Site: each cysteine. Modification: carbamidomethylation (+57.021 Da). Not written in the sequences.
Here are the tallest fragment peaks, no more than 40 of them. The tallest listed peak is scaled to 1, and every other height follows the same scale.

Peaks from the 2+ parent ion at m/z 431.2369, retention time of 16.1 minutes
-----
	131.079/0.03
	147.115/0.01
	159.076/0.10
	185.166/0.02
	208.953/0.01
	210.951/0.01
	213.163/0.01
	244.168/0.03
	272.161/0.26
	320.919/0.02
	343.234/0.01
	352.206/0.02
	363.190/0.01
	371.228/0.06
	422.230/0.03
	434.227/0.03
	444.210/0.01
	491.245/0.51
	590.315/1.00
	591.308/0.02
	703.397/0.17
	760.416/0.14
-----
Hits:
1) TGIVGASEK [0.99]
PTMs: none
Calculated monoisotopic mass: 860.4603 Da
Mass error: -1.3 ppm
Protein match: Cyclase-associated protein (CEY00_Acc24900, A0A2R6PX78)
Protein positions: 291-299
Fragment ions:
m/z 590.32: y6
m/z 491.25: y5
m/z 272.16: b3
m/z 703.40: y7
m/z 760.42: y8
m/z 159.08: b2
m/z 371.23: b4
m/z 434.23: y4
m/z 244.17: a3
m/z 131.08: a2
m/z 422.23: precursor-H2O++
m/z 352.21: y7++
m/z 363.19: y3
m/z 147.12: y1
m/z 343.23: a4

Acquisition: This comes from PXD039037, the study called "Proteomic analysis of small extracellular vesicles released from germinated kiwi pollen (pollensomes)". Source organism: Actinidia chinensis. The peptides come from proteins digested with trypsin. Note that the instrument was TripleTOF 6600.